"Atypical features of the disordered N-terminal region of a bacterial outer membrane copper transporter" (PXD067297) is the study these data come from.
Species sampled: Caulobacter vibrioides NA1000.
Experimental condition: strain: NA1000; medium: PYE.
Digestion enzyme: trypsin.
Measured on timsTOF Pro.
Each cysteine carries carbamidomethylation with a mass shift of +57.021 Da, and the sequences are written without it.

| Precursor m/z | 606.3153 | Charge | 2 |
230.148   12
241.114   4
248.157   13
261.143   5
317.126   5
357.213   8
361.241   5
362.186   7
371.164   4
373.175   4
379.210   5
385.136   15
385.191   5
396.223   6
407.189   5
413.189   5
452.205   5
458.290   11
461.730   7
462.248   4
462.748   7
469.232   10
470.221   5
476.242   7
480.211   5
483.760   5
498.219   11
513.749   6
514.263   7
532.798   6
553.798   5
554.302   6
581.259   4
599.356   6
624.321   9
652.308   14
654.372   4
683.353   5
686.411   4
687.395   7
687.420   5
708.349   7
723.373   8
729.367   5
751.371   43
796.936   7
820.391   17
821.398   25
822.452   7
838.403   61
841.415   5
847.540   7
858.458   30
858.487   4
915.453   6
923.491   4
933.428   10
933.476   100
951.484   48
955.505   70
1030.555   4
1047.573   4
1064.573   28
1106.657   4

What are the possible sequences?
  DSGLAHAVSILE (confidence 99%)

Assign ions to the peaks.
y2+ 261.143
b4+ 373.175
int. GLAH 379.210
b10++ 476.242
b11++ 532.798
b6+ 581.259
b7+ 652.308
a8+ 723.373
b8+ 751.371
b9-H2O+ 820.391
b9+ 838.403
a10+ 923.491
b10-H2O+ 933.476
b10+ 951.484
b11+ 1064.573

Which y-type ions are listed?
y2.